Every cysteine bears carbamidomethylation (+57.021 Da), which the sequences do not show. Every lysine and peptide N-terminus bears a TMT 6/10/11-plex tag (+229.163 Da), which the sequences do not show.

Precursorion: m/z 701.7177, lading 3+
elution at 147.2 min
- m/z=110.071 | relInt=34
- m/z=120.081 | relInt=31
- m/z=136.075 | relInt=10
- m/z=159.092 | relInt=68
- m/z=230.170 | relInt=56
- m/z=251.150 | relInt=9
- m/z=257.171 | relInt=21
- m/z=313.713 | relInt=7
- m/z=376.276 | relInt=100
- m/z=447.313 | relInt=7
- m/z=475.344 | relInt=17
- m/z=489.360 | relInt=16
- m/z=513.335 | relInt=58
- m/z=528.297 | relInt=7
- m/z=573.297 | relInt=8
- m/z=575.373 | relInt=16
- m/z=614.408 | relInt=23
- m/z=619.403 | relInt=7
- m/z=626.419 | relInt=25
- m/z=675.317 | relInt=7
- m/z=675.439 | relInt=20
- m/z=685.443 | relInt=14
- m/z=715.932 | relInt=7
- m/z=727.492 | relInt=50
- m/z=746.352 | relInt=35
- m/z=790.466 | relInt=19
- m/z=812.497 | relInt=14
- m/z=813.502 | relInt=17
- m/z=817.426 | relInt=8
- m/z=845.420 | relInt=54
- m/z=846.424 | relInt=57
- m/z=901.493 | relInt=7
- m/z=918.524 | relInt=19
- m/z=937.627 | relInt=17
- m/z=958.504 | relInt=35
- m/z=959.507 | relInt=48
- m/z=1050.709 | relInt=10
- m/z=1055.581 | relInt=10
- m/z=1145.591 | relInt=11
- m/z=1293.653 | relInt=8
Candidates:
- EDNSAVIWFWLHK (high, 99%)
PTMs: only the fixed ones | Calculated monoisotopic mass: 2102.1355 Da | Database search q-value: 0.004 | Source protein: Cytochrome c oxidase subunit 5B, mitochondrial (COX5B, A0ABI7XUB4) | Location: 95-107 | Taxon: Felis catus | Neutral mass: 2102.131 Da | Residues the ladder does not order: E1-S4, W8-F9
Peak identities:
ion	m/z
y1	376.276
imm. W	159.092
y2	513.335
b6 13C	846.424
intact tag	230.170
b6	845.420
b5	746.352
b7	958.504
imm. H	110.071
imm. F	120.081
y3	626.419
y2++	257.171
y4	812.497
internal LH	251.150
a6	817.426
b4	675.317
y3++	313.713

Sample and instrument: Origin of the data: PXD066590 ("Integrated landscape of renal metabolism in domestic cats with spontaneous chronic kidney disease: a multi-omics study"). The sample analysed here came from Felis catus. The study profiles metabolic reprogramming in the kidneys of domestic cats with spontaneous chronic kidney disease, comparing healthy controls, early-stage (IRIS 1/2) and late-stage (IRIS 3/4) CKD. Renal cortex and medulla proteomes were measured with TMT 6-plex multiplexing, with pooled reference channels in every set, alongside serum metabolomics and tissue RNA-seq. Experimental condition: material: kidney medulla. Digestion was done with trypsin. Measured on Orbitrap Fusion Lumos.